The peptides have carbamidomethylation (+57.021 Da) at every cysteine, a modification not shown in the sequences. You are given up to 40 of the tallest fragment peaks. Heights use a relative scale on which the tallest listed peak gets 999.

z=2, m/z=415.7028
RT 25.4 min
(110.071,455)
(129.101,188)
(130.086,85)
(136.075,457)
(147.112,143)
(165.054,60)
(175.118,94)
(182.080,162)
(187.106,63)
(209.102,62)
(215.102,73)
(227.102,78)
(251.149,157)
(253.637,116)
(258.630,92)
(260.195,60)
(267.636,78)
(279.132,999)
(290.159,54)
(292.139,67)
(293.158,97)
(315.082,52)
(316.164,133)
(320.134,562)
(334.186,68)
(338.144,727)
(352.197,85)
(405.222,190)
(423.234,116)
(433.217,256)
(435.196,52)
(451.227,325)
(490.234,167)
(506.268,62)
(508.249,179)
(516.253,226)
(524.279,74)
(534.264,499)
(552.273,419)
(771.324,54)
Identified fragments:
imm(H): 110.07
imm(Y): 136.08
y1: 182.08
internal AH: 209.10
internal HL: 251.15
b5-H2O^2: 267.64
y2: 279.13
b6-H2O^2: 316.16
b3-H2O: 320.13
internal HLT-H2O: 334.19
b3: 338.14
internal HLT: 352.20
a4: 423.23
b4-H2O: 433.22
b4: 451.23
a5: 524.28
b5-H2O: 534.26
b5: 552.27
Peptide: EAHLTPY (95%)
Modified residues: none | Molecular formula: C38H55N9O12 | Monoisotopic mass: 829.3970 Da | Explained intensity: 71% | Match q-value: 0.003 | Residues whose order the peaks leave open: E1-H3

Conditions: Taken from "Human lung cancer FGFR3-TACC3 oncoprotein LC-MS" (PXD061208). The specimen is from Homo sapiens. Conditions of this sample: strain: A549; material: cell lysate immunoprecipitate; extract: anti-FLAG immunoprecipitation. Protease used: trypsin. The peptide ions were fragmented by HCD; the mass spectrometer was Orbitrap Exploris 480.